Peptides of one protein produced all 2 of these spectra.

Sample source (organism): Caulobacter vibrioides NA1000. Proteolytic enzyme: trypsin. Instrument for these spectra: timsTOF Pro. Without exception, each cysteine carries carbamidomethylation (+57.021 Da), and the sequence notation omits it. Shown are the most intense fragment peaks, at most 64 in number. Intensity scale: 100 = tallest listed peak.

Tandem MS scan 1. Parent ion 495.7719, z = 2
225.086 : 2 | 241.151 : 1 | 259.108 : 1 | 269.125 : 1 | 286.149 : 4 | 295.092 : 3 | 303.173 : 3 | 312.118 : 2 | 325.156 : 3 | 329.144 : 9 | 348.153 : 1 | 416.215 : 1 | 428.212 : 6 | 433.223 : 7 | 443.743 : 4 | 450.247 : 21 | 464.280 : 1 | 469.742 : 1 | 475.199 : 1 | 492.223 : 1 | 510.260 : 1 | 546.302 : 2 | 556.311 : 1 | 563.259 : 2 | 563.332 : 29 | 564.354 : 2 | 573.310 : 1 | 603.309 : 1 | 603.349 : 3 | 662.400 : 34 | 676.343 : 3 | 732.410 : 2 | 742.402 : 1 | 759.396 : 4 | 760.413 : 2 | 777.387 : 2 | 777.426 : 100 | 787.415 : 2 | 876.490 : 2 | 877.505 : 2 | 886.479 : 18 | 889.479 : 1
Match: NVDVIFQR - 99%
What each peak is:
225.086 : 2 ? | 241.151 : 1 ? | 259.108 : 1 ? | 269.125 : 1 ? | 286.149 : 4 y2-NH3 | 295.092 : 3 ? | 303.173 : 3 y2 | 312.118 : 2 b3-NH3 | 325.156 : 3 ? | 329.144 : 9 b3 | 348.153 : 1 ? | 416.215 : 1 ? | 428.212 : 6 b4 | 433.223 : 7 y3-NH3 | 443.743 : 4 ? | 450.247 : 21 y3 | 464.280 : 1 ? | 469.742 : 1 ? | 475.199 : 1 ? | 492.223 : 1 ? | 510.260 : 1 ? | 546.302 : 2 y4-NH3 | 556.311 : 1 ? | 563.259 : 2 ? | 563.332 : 29 y4 | 564.354 : 2 ? | 573.310 : 1 ? | 603.309 : 1 ? | 603.349 : 3 ? | 662.400 : 34 y5 | 676.343 : 3 ? | 732.410 : 2 ? | 742.402 : 1 ? | 759.396 : 4 ? | 760.413 : 2 y6-NH3 | 777.387 : 2 ? | 777.426 : 100 y6 | 787.415 : 2 ? | 876.490 : 2 y7 | 877.505 : 2 ? | 886.479 : 18 ? | 889.479 : 1 ?

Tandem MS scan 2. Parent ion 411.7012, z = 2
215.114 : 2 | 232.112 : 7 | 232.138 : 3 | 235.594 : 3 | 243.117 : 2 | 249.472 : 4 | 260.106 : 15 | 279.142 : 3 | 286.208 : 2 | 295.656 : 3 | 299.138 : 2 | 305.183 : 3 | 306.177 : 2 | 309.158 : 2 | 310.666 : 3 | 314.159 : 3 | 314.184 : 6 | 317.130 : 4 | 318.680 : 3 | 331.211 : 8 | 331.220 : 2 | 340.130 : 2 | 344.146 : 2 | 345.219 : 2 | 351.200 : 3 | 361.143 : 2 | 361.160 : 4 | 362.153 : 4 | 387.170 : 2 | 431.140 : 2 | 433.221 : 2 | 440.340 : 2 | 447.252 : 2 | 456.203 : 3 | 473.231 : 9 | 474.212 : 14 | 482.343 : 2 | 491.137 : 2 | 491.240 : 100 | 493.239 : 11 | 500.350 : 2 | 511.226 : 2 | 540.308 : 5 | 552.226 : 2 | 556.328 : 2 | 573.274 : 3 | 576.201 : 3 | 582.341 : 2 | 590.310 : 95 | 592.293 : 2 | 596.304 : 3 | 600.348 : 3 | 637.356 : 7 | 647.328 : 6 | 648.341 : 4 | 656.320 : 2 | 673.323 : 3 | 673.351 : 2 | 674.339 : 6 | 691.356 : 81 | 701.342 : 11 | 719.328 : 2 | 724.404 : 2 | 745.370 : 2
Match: MTVCVGR - 99%
What each peak is:
215.114 : 2 y2-NH3 | 232.112 : 7 int VC-CO | 232.138 : 3 y2 | 235.594 : 3 ? | 243.117 : 2 ? | 249.472 : 4 ? | 260.106 : 15 int VC | 279.142 : 3 ? | 286.208 : 2 ? | 295.656 : 3 y5^2+ | 299.138 : 2 ? | 305.183 : 3 ? | 306.177 : 2 ? | 309.158 : 2 ? | 310.666 : 3 ? | 314.159 : 3 b3-H2O | 314.184 : 6 y3-NH3 | 317.130 : 4 int CVG | 318.680 : 3 ? | 331.211 : 8 y3 | 331.220 : 2 ? | 340.130 : 2 ? | 344.146 : 2 ? | 345.219 : 2 ? | 351.200 : 3 ? | 361.143 : 2 ? | 361.160 : 4 ? | 362.153 : 4 ? | 387.170 : 2 ? | 431.140 : 2 ? | 433.221 : 2 ? | 440.340 : 2 ? | 447.252 : 2 ? | 456.203 : 3 ? | 473.231 : 9 y4-H2O | 474.212 : 14 y4-NH3 | 482.343 : 2 ? | 491.137 : 2 ? | 491.240 : 100 y4 | 493.239 : 11 ? | 500.350 : 2 ? | 511.226 : 2 ? | 540.308 : 5 ? | 552.226 : 2 ? | 556.328 : 2 ? | 573.274 : 3 y5-NH3 | 576.201 : 3 ? | 582.341 : 2 ? | 590.310 : 95 y5 | 592.293 : 2 ? | 596.304 : 3 ? | 600.348 : 3 ? | 637.356 : 7 ? | 647.328 : 6 ? | 648.341 : 4 ? | 656.320 : 2 ? | 673.323 : 3 ? | 673.351 : 2 y6-H2O | 674.339 : 6 y6-NH3 | 691.356 : 81 y6 | 701.342 : 11 ? | 719.328 : 2 ? | 724.404 : 2 ? | 745.370 : 2 ?

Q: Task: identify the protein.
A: Adenylosuccinate lyase (CCNA_02572, A0A0H3CCG5).

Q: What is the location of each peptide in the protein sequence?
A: MTVCVGR (136-142), NVDVIFQR (423-430).

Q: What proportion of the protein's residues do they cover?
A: 3% coverage, from 15 of 436 residues.